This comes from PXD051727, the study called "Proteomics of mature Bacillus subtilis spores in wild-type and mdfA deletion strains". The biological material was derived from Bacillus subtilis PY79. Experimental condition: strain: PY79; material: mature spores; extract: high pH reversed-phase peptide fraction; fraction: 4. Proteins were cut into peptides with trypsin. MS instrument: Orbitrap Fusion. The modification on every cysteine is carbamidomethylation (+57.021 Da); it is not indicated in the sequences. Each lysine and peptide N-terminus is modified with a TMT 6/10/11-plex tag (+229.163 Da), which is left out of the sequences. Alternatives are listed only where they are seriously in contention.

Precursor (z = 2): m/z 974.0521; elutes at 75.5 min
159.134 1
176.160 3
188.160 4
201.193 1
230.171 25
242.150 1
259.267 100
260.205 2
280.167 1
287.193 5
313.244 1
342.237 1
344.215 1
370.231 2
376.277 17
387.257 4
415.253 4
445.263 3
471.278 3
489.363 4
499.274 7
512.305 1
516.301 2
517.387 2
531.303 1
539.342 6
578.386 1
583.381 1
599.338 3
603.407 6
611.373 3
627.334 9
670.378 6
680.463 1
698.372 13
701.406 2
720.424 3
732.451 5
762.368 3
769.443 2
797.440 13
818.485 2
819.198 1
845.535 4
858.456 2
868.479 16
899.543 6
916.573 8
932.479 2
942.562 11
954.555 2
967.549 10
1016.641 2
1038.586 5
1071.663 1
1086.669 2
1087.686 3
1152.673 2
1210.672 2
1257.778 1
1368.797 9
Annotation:
m/z 376.277: y1
m/z 489.363: y2
m/z 603.407: y3
m/z 732.451: y4
m/z 845.535: y5
m/z 916.573: y6
m/z 1086.669: y8
m/z 287.193: b1
m/z 762.368: b5
m/z 932.479: b7
m/z 899.543: y6-NH3
m/z 370.231: b2-CH4SO
m/z 499.274: b3-CH4SO
m/z 627.334: b4-CH4SO
m/z 698.372: b5-CH4SO
m/z 797.440: b6-CH4SO
m/z 868.479: b7-CH4SO
m/z 967.549: b8-CH4SO
m/z 1038.586: b9-CH4SO
m/z 230.171: whole tag
Assignment: GM(+15.99)EQAVAVAIENLK
Confidence in the match: high, 99%
Formula: C79[13C]8H149N19[15N]2O26S | Calculated monoisotopic mass: 1946.0912 Da | Mass error: -0.8 ppm | Intensity explained: 44% | Bond coverage: 10 of 13
Probable second peptide in the scan: GQPVLGKDDAPVTVVEFGDYK/3 at m/z 974.55, with b2 415.253, b3 512.305, y2 539.342, b4 611.373, y5 858.456, b9 1368.797